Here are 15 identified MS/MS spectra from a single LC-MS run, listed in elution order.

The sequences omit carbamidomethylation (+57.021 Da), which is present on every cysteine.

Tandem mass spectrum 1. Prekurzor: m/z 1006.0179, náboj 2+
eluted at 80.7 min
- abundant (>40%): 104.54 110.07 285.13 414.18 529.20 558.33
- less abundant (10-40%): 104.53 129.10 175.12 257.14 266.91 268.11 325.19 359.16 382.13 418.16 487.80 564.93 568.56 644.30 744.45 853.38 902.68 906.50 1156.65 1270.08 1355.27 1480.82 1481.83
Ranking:
  FHEDPQVLHYGKPGTGVK as its M+2 isotope | 90%
Backbone bonds with an ion: 6 of 17
Fragment ions:
m/z 285.13: b2
m/z 529.20: b4
m/z 558.33: y6
m/z 110.07: H immonium
m/z 414.18: b3
m/z 1481.83: y14 iso1
m/z 257.14: a2
m/z 1156.65: y11
m/z 382.13: int HED
m/z 853.38: b7
m/z 129.10: y1-H2O
m/z 1480.82: y14
m/z 325.19: int PQV
m/z 906.50: y9

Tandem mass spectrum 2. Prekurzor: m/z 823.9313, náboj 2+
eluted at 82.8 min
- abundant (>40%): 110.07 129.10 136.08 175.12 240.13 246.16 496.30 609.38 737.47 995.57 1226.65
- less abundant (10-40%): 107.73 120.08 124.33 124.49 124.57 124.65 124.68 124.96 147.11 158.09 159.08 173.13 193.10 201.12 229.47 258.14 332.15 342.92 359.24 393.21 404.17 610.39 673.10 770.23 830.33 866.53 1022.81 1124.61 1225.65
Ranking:
  LSGYTEEEKIHIAR as its M+1 isotope | 99%
Backbone bonds with an ion: 12 of 13
Fragment ions:
m/z 175.12: y1
m/z 136.08: Y immonium
m/z 496.30: y4
m/z 240.13: b3-H2O
m/z 995.57: y8
m/z 110.07: H immonium
m/z 1226.65: y10 iso1
m/z 246.16: y2
m/z 737.47: y6
m/z 609.38: y5
m/z 1225.65: y10
m/z 1124.61: y9
m/z 866.53: y7
m/z 258.14: b3
m/z 359.24: y3
m/z 173.13: a2
m/z 201.12: b2
m/z 158.09: y1-NH3

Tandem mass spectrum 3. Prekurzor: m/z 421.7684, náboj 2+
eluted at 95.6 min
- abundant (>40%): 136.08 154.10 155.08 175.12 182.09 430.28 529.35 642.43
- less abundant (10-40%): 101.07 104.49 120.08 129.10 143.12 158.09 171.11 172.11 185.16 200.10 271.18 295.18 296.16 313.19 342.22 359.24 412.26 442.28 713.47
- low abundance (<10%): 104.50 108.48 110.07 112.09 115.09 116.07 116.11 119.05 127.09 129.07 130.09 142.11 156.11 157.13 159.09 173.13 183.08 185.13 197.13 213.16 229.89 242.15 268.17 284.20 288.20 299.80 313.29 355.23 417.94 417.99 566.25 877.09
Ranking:
  QALVAALR as its M+1 isotope | 99%
Backbone bonds with an ion: 7 of 7
Fragment ions:
m/z 430.28: y4
m/z 175.12: y1
m/z 529.35: y5
m/z 182.09: b2-H2O
m/z 642.43: y6
m/z 172.11: a2
m/z 200.10: b2
m/z 271.18: y2-NH3
m/z 158.09: y1-NH3
m/z 713.47: y7
m/z 185.16: int LV-CO
m/z 171.11: int VA
m/z 359.24: y3
m/z 101.07: a1
m/z 313.19: b3
m/z 295.18: b3-H2O
m/z 143.12: int VA-CO
m/z 342.22: y3-NH3
m/z 296.16: b3-NH3
m/z 242.15: int VAA
m/z 288.20: y2
m/z 185.13: int AL
m/z 157.13: int AL-CO
m/z 112.09: R-NH3 immonium
m/z 183.08: b2-NH3
m/z 355.23: int ALVA
m/z 284.20: int ALV
m/z 213.16: int LV

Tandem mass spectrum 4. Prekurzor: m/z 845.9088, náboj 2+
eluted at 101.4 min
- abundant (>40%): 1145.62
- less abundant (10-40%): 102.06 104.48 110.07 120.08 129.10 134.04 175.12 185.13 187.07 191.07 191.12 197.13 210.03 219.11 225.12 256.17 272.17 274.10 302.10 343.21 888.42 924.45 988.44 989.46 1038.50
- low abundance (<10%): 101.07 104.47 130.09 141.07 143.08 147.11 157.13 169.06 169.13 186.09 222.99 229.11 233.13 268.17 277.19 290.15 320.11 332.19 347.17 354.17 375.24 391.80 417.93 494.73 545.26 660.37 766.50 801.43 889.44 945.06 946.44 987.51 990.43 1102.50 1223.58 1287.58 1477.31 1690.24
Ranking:
  LAAFGQNPQAM(+15.99)SDAPR as its M+1 isotope | 99%
Backbone bonds with an ion: 9 of 15
Fragment ions:
m/z 924.45: y9-CH4SO
m/z 120.08: F immonium
m/z 185.13: b2
m/z 175.12: y1
m/z 256.17: b3
m/z 343.21: y3
m/z 988.44: y9
m/z 272.17: y2
m/z 1038.50: y10-CH4SO
m/z 274.10: int SDA
m/z 1102.50: y10
m/z 1223.58: y12-CH4SO
m/z 101.07: Q immonium
m/z 157.13: a2
m/z 1287.58: y12
m/z 494.73: y9^2+
m/z 545.26: y5
m/z 347.17: int AAFG
m/z 290.15: int AAF

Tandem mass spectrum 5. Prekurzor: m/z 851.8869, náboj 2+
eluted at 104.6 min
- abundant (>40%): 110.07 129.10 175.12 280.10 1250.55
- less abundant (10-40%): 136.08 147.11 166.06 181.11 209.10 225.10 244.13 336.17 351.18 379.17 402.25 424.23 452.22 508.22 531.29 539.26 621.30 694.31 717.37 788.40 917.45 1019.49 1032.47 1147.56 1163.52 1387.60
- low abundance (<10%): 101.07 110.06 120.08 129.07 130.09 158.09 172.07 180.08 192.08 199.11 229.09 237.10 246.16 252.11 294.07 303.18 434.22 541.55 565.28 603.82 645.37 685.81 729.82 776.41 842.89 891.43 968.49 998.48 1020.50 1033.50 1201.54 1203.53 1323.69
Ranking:
  SGVAHSMDEAWEVQR as its M+1 isotope | 99%
Backbone bonds with an ion: 12 of 14
Fragment ions:
m/z 110.07: H immonium
m/z 1250.55: y10
m/z 175.12: y1
m/z 424.23: a5
m/z 244.13: b3
m/z 209.10: int AH
m/z 1163.52: y9
m/z 452.22: b5
m/z 917.45: y7
m/z 694.31: y11^2+
m/z 539.26: b6
m/z 1387.60: y11
m/z 788.40: y6
m/z 1032.47: y8
m/z 225.10: int HS
m/z 181.11: int AH-CO
m/z 531.29: y4
m/z 402.25: y3
m/z 717.37: y5
m/z 158.09: y1-NH3
m/z 303.18: y2
m/z 101.07: Q immonium
m/z 434.22: b5-H2O
m/z 729.82: y12^2+

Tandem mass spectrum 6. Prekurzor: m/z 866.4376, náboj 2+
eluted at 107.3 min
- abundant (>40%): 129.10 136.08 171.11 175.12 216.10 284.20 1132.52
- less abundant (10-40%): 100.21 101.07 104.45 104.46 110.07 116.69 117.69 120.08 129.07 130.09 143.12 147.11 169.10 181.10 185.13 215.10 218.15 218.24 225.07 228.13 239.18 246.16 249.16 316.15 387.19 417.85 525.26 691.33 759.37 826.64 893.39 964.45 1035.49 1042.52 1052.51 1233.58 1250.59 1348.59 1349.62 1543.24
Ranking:
  VALVDTPAASDSQTEAR as its M+1 isotope | 99%
Backbone bonds with an ion: 10 of 16
Fragment ions:
m/z 1132.52: y11
m/z 284.20: b3
m/z 171.11: b2
m/z 175.12: y1
m/z 691.33: y6
m/z 1348.59: y13
m/z 143.12: a2
m/z 1233.58: y12
m/z 964.45: y9
m/z 246.16: y2
m/z 893.39: y8
m/z 316.15: int VDT
m/z 101.07: Q immonium

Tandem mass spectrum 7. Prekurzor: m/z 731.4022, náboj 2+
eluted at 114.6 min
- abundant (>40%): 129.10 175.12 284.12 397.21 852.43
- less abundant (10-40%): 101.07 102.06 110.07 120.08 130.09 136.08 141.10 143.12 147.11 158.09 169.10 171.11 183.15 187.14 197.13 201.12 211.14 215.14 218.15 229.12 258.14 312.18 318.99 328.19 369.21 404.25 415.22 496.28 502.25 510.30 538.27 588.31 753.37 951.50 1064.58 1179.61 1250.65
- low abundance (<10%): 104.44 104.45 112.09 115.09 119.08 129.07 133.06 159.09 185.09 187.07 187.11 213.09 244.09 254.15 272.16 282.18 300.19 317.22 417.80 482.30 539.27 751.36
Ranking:
  LPADLVVTNPEHR as its M+1 isotope | 99%
Backbone bonds with an ion: 9 of 12
Fragment ions:
m/z 397.21: b4
m/z 284.12: int PAD
m/z 852.43: y7
m/z 175.12: y1
m/z 496.28: int PADLV
m/z 753.37: y6
m/z 110.07: H immonium
m/z 328.19: int DLV
m/z 951.50: y8
m/z 538.27: y4
m/z 369.21: a4
m/z 211.14: b2
m/z 312.18: y2
m/z 1250.65: y11
m/z 183.15: a2
m/z 1179.61: y10
m/z 102.06: E immonium
m/z 1064.58: y9
m/z 510.30: b5
m/z 158.09: y1-NH3
m/z 482.30: a5
m/z 300.19: int VVT
m/z 282.18: b3
m/z 112.09: R-NH3 immonium

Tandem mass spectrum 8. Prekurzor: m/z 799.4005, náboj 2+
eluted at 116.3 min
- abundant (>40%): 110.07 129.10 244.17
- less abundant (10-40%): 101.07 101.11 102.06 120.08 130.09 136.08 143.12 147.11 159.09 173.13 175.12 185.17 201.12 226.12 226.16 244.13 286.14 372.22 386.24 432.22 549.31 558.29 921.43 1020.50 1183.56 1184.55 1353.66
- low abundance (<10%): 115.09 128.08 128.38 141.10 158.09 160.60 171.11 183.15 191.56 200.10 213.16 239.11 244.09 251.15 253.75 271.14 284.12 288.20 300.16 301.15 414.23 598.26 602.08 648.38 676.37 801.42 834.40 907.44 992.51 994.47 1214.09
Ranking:
  KDGIYVSFEGEGAPK as its M+1 isotope | 99%
Backbone bonds with an ion: 10 of 14
Fragment ions:
m/z 244.17: y2
m/z 129.10: y1-H2O
m/z 136.08: Y immonium
m/z 147.11: y1
m/z 244.13: b2
m/z 921.43: y9
m/z 386.24: a4
m/z 226.16: y2-H2O
m/z 1183.56: y11
m/z 226.12: b2-H2O
m/z 120.08: F immonium
m/z 372.22: y4
m/z 1020.50: y10
m/z 130.09: y1-NH3
m/z 286.14: int DGI
m/z 101.11: a1
m/z 558.29: y6
m/z 143.12: int GI-CO
m/z 102.06: E immonium
m/z 244.09: int GEG
m/z 171.11: int GI
m/z 301.15: b3
m/z 414.23: b4
m/z 834.40: y8
m/z 676.37: b6
m/z 648.38: a6
m/z 284.12: b3-NH3

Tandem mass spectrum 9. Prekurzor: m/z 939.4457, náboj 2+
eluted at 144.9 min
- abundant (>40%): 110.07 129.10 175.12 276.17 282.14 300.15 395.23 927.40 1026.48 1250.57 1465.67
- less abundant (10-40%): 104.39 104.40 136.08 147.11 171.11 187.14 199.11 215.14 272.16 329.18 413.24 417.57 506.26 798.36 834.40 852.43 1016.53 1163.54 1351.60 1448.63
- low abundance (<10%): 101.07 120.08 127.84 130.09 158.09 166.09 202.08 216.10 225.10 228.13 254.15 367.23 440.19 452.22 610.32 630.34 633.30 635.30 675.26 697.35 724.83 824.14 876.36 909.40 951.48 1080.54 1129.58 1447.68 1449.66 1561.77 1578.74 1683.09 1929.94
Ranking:
  (+27.99)-GITINTSHVEYETETR | 85%
  another sequence or form | 15%
Precursor mass error: -1.8 ppm | Backbone bonds with an ion: 13 of 15
Fragment ions:
m/z 282.14: b3-H2O
m/z 300.15: b3
m/z 110.07: H immonium
m/z 276.17: y2
m/z 927.40: y7
m/z 1465.67: y12
m/z 1250.57: y10
m/z 395.23: b4-H2O
m/z 175.12: y1
m/z 1026.48: y8
m/z 1163.54: y9
m/z 1351.60: y11
m/z 798.36: y6
m/z 199.11: b2
m/z 171.11: a2
m/z 136.08: Y immonium
m/z 506.26: y4
m/z 413.24: b4
m/z 187.14: int IT-CO
m/z 272.16: a3
m/z 329.18: int TIN
m/z 834.40: b8-H2O
m/z 852.43: b8
m/z 215.14: int IT
m/z 1448.63: y12-NH3
m/z 228.13: int IN
m/z 225.10: int SH
m/z 951.48: b9
m/z 216.10: int NT
m/z 610.32: b6-H2O
m/z 635.30: y5
m/z 1578.74: y13
m/z 724.83: y12-NH3^2+
m/z 1080.54: b10
m/z 440.19: int NTSH
m/z 697.35: b7-H2O
m/z 909.40: y7-H2O
m/z 158.09: y1-NH3

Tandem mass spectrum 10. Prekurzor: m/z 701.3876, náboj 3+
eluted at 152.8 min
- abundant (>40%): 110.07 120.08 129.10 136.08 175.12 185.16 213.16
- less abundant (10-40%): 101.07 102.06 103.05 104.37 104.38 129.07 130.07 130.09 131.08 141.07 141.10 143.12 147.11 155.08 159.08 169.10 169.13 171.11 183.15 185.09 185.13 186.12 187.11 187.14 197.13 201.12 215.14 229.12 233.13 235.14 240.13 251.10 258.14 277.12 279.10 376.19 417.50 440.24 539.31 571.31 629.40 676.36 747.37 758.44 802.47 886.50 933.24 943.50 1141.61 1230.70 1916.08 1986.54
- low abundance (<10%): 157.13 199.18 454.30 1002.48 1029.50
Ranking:
  VLVEFVSANPTGPLHVGHAR as its M+2 isotope | 90%
Backbone bonds with an ion: 7 of 19
Fragment ions:
m/z 120.08: F immonium
m/z 185.16: a2
m/z 213.16: b2
m/z 110.07: H immonium
m/z 175.12: y1
m/z 102.06: E immonium
m/z 1141.61: y11
m/z 571.31: y11^2+
m/z 886.50: y8
m/z 440.24: y4
m/z 676.36: y6
m/z 240.13: int VSA-H2O
m/z 376.19: int VEF
m/z 258.14: int VSA
m/z 539.31: y5

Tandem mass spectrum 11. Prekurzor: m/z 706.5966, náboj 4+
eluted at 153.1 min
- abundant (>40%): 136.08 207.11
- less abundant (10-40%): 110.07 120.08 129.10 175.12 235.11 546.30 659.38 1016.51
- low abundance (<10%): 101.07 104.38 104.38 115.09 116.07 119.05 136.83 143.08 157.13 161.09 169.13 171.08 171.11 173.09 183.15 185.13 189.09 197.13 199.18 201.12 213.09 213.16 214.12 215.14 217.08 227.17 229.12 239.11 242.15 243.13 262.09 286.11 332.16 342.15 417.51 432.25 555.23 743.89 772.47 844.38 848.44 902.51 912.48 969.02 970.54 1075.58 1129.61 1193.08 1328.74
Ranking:
  AYSTDSNM(+15.99)LGATHEAKDLELLNSGIR as its M+1 isotope | 85%
  another sequence or form | 15%
Backbone bonds with an ion: 10 of 25
Fragment ions:
m/z 136.08: Y immonium
m/z 207.11: a2
m/z 110.07: H immonium
m/z 235.11: b2
m/z 175.12: y1
m/z 659.38: y6
m/z 546.30: y5
m/z 772.47: y7
m/z 912.48: y17^2+
m/z 1129.61: y10
m/z 199.18: int LL-CO
m/z 171.08: int ST-H2O
m/z 1328.74: y12
m/z 215.14: int LE-CO
m/z 227.17: int LL
m/z 189.09: int ST
m/z 969.02: y18^2+
m/z 262.09: int NM(+15.99)
m/z 432.25: y4
m/z 239.11: int TH
m/z 161.09: int ST-CO
m/z 171.11: int LG
m/z 201.12: int DL-CO
m/z 173.09: int AT
m/z 229.12: int DL
m/z 243.13: int LE
m/z 242.15: int LGA
m/z 217.08: int TD

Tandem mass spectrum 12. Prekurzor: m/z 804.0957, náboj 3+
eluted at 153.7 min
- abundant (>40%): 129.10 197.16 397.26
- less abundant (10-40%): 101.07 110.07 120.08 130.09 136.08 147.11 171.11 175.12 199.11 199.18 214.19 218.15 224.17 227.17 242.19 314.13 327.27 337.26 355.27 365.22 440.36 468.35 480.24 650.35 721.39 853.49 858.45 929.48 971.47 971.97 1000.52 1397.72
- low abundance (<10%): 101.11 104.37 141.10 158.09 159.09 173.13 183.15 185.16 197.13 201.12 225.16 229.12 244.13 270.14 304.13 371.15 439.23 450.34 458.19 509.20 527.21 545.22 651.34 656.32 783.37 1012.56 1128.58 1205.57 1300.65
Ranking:
  KILIPTDGSSPATQAAHAGIDFAK as its M+1 isotope | 99%
Backbone bonds with an ion: 14 of 23
Fragment ions:
m/z 129.10: y1-H2O
m/z 468.35: b4
m/z 440.36: a4
m/z 147.11: y1
m/z 120.08: F immonium
m/z 110.07: H immonium
m/z 971.97: y20^2+ iso1
m/z 1397.72: y14
m/z 227.17: int IL
m/z 365.22: y3
m/z 199.18: int IL-CO
m/z 858.45: y8
m/z 355.27: b3
m/z 327.27: a3
m/z 130.09: y1-NH3
m/z 721.39: y7
m/z 650.35: y6
m/z 218.15: y2
m/z 929.48: y9
m/z 480.24: y4
m/z 199.11: int PT
m/z 101.07: Q immonium
m/z 171.11: int GI
m/z 337.26: b3-H2O
m/z 214.19: a2
m/z 1000.52: y10
m/z 971.47: y20^2+
m/z 314.13: int PTD
m/z 242.19: b2
m/z 224.17: b2-H2O
m/z 101.11: a1
m/z 371.15: int PTDG
m/z 1012.56: b10
m/z 1128.58: y11
m/z 229.12: int ID
m/z 201.12: y2-NH3
m/z 545.22: int PTDGSS
m/z 458.19: int PTDGS
m/z 270.14: int PAT
m/z 450.34: b4-H2O
m/z 225.16: b2-NH3

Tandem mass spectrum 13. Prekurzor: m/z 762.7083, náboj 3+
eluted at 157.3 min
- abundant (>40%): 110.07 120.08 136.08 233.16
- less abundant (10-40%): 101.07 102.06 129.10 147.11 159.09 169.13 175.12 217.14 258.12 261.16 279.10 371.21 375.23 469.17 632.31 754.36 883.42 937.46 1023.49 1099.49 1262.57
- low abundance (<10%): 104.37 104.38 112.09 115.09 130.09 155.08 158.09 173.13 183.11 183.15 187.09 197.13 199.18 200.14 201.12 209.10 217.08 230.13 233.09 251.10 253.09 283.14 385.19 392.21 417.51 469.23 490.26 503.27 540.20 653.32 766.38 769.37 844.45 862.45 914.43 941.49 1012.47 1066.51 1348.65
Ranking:
  AWLLAHDTDPVEPAHEAAWR as its M+1 isotope | 90%
Backbone bonds with an ion: 9 of 19
Fragment ions:
m/z 110.07: H immonium
m/z 937.46: y8
m/z 258.12: b2
m/z 175.12: y1
m/z 1023.49: b9
m/z 159.09: W immonium
m/z 102.06: E immonium
m/z 371.21: b3
m/z 632.31: y5
m/z 469.17: int HDTD
m/z 230.13: a2
m/z 769.37: y6
m/z 1066.51: y9
m/z 385.19: y6^2+
m/z 503.27: y4
m/z 112.09: R-NH3 immonium
m/z 1348.65: b12
m/z 469.23: y8^2+
m/z 158.09: y1-NH3

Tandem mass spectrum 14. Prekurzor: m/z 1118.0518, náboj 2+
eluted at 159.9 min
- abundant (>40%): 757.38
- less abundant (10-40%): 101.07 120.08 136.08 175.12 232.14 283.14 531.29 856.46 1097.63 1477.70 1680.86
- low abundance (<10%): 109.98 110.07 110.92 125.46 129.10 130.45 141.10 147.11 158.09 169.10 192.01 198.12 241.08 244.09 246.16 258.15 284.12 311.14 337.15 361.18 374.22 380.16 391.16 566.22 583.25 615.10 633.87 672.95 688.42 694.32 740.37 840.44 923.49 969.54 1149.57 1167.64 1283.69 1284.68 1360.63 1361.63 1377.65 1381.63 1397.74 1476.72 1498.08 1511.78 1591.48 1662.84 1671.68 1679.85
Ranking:
  YFQDPANNADKLVPEGIEGR as its M+2 isotope | 99%
Backbone bonds with an ion: 13 of 19
Fragment ions:
m/z 757.38: y7
m/z 283.14: a2
m/z 856.46: y8
m/z 232.14: y2
m/z 136.08: Y immonium
m/z 175.12: y1
m/z 531.29: y5
m/z 120.08: F immonium
m/z 101.07: Q immonium
m/z 1097.63: y10
m/z 1680.86: y16 iso1
m/z 969.54: y9
m/z 311.14: b2
m/z 244.09: int QD
m/z 1679.85: y16
m/z 840.44: y16^2+
m/z 1476.72: b13
m/z 740.37: y7-NH3
m/z 361.18: y3
m/z 1284.68: y12 iso1
m/z 1361.63: b12-NH3 iso1
m/z 1397.74: y13
m/z 284.12: int DPA
m/z 1360.63: b12-NH3
m/z 169.10: int PA
m/z 1377.65: b12
m/z 1511.78: y14
m/z 158.09: y1-NH3
m/z 1283.69: y12
m/z 141.10: int PA-CO
m/z 391.16: int FQD
m/z 1662.84: y16-NH3

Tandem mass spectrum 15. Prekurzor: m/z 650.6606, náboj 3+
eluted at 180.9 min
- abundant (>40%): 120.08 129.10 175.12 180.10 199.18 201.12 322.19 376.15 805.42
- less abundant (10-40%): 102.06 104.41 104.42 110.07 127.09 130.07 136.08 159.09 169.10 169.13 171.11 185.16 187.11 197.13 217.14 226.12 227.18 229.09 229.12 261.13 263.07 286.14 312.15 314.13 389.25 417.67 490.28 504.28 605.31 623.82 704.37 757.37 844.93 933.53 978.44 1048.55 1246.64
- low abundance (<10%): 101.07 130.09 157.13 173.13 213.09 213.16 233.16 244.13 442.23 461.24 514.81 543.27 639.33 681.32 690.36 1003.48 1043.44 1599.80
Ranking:
  LM(+15.99)DIVDPTDKTVDALMR as its M+1 isotope | 99%
Backbone bonds with an ion: 10 of 16
Fragment ions:
m/z 175.12: y1
m/z 376.15: b3
m/z 805.42: y7
m/z 490.28: y4
m/z 1246.64: y11
m/z 704.37: y6
m/z 261.13: b2
m/z 605.31: y5
m/z 312.15: b3-CH4SO
m/z 1048.55: y9
m/z 197.13: b2-CH4SO
m/z 286.14: int VDA
m/z 933.53: y8
m/z 844.93: y15^2+
m/z 623.82: y11^2+
m/z 314.13: int DPT
m/z 757.37: b14-NH3^2+
m/z 543.27: int PTDKT
m/z 442.23: int PTDK
m/z 639.33: b6-CH4SO

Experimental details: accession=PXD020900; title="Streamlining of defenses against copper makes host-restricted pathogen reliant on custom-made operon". The specimen is from Bordetella bronchiseptica. The sample: material: cells; medium: Stainer-Scholte medium. The digestion used trypsin. Acquired on Q Exactive.